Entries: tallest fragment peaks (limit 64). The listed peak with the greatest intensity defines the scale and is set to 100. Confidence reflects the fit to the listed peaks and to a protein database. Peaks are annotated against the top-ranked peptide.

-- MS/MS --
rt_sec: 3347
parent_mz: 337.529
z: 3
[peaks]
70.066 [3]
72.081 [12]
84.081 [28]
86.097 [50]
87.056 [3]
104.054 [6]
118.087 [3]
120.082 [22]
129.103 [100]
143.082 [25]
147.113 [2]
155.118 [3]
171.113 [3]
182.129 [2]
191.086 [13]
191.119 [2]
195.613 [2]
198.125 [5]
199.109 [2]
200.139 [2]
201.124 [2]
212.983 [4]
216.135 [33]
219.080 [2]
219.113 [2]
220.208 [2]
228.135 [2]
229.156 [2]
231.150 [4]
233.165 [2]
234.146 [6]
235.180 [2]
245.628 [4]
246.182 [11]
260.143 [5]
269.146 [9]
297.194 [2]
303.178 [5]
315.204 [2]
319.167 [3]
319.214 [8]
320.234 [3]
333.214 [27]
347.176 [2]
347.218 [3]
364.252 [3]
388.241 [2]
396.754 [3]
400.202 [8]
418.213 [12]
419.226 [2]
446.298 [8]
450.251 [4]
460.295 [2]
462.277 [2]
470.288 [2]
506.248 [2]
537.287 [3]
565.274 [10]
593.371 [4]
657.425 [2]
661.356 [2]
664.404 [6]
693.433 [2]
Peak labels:
y1	118.09
y2	246.18
y3	333.21
y4	446.30
y5	593.37
y6	664.40
y7^2+	396.75
y8^2+	462.28
b2	219.08
b3	347.18
b4	418.21
y2-17	229.16
y3-18	315.20
y7-17^2+	388.24
b4-18	400.20
a2	191.09
internal AF-28	191.12
internal SK-18	198.13
internal KA	200.14
internal IS	201.12
internal SK	216.14
internal AF	219.11
internal MK	260.14
internal KAFI	460.30
immonium V	72.08
immonium K-17	84.08
immonium L/I	86.10
immonium M	104.05
immonium F	120.08
Putative peptide: SMKAFISKV, probability 0.99
Monoisotopic mass: 1009.5630 Da; Matched intensity: 54%; Backbone bonds with an ion: 8 of 8; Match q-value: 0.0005

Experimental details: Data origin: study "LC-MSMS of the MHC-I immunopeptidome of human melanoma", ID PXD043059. Sample source (organism): Homo sapiens. Sample conditions: extract: MHC class I immunoprecipitated peptides. The experiment did not involve protease digestion of the sample. Acquired on orbitrap.